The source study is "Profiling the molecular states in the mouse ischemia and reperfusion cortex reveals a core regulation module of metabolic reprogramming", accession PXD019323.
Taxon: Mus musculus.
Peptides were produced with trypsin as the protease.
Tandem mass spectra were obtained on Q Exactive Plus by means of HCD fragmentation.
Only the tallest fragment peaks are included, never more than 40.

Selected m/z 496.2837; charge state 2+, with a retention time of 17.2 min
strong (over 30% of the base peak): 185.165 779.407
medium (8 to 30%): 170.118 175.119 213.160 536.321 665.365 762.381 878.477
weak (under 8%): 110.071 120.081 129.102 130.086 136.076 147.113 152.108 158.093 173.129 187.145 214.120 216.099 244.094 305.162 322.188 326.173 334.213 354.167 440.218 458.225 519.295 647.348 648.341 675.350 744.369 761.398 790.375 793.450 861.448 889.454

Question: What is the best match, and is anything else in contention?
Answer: LVNEK(hib)FR - 90%

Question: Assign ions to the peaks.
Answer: 120.08 = imm. F; 158.09 = y1-NH3; 175.12 = y1; 185.17 = a2; 213.16 = b2; 214.12 = VN internal; 216.10 = NE-CO internal; 244.09 = NE internal; 305.16 = y2-NH3; 322.19 = y2; 440.22 = NEK(hib)-H2O internal; 458.23 = NEK(hib) internal; 519.30 = y3-NH3; 536.32 = y3; 647.35 = y4-H2O; 648.34 = y4-NH3; 665.37 = y4; 761.40 = y5-H2O; 762.38 = y5-NH3; 779.41 = y5; 861.45 = y6-NH3; 878.48 = y6

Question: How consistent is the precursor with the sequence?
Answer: The error is +3.0 ppm, given a calculated m/z of 496.2822.

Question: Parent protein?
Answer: Septin-9 (Septin9, Q80UG5), residues 484 to 490.